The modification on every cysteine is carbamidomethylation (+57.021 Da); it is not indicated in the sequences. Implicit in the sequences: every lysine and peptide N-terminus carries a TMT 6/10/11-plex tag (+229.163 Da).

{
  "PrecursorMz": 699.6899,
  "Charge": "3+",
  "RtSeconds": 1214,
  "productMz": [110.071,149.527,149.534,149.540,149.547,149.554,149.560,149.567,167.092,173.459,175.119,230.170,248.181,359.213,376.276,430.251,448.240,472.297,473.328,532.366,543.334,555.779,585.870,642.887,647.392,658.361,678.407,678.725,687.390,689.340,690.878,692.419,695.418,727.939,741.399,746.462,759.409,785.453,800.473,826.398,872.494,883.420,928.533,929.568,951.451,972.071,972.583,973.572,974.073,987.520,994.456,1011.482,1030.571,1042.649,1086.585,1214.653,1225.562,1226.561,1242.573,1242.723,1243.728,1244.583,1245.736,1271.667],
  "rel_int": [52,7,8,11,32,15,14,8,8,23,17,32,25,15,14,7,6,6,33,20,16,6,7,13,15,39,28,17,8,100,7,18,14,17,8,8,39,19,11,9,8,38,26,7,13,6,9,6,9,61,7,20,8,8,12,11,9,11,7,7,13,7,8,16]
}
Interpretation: EALDTIDVQGHPQTGMR
Match probability: 99%
Modifications: only the fixed ones
Monoisotopic mass: 2096.0523 Da
Precursor error: -2.1 ppm
Share of listed intensity explained: 48%
Cleavages seen: 12 of 16
Protein match: Transforming acidic coiled-coil-containing protein 2 (TACC2, O95359)
Protein positions: 365-381
Taxon: Homo sapiens
Precursor neutral mass: 2096.048 Da
Peak identities:
imm(H): 110.071
y(1): 175.119
whole tag: 230.170
b(1): 359.213
b(2): 430.251
b(3): 543.334
y(10)++: 555.779
b(4): 658.361
y(6): 689.340
b(5)-H2O: 741.399
b(5): 759.409
y(7): 826.398
b(6): 872.494
y(8): 883.420
b(7): 987.520
y(9)-NH3: 994.456
y(9): 1011.482
b(8): 1086.585
b(9): 1214.653
b(10): 1271.667

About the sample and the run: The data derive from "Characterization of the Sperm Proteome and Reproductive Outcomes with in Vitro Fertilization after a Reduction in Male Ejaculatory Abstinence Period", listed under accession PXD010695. The sample analysed here came from Homo sapiens. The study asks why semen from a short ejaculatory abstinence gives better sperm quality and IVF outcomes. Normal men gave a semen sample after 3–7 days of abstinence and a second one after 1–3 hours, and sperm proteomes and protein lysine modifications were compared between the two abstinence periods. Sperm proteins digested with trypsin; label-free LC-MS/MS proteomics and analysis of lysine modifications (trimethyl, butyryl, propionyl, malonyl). Sample details: material: sperm from semen; clinical group: normal. Proteins were proteolysed with trypsin. The instrument was Orbitrap Fusion, and the fragmentation method was HCD.